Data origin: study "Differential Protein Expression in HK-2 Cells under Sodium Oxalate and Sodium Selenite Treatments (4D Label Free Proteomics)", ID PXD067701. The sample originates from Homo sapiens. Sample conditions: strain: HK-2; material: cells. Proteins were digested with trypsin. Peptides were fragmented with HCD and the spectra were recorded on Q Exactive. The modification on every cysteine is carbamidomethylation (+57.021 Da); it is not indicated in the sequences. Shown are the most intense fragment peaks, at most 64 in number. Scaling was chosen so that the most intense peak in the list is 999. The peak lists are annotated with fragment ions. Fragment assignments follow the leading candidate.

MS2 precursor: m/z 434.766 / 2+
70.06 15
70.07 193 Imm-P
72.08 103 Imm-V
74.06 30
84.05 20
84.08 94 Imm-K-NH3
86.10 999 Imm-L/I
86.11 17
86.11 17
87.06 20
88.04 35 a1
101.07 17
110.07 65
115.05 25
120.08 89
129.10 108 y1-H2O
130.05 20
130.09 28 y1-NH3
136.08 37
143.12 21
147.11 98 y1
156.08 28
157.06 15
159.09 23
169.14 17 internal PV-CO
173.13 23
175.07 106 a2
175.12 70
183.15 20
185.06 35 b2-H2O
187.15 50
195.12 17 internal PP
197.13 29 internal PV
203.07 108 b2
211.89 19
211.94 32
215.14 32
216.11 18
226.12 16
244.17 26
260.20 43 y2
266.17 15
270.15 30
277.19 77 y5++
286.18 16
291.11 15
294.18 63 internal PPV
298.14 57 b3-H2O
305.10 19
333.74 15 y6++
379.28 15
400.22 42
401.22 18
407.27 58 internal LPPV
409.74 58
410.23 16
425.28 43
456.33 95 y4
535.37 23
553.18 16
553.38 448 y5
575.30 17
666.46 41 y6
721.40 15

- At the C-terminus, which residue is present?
  Lysine, K.

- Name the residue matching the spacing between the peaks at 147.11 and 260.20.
  The residue matching the gap of 113.09 is leucine or isoleucine (L/I), residue mass 113.08.

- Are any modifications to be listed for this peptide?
  No, none to report.

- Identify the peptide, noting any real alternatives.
  DSLPPVIK
Confidence: 98%

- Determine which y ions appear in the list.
  y1, y2, y4, y5 and y6.

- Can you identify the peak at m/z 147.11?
  m/z 147.11 is assigned as y1, that is, the last residue (K), charge 1+.

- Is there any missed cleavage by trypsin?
  No missed sites.

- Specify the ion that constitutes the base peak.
  The identity of the m/z 86.10 peak is Imm-L/I: the immonium ion of leucine or isoleucine.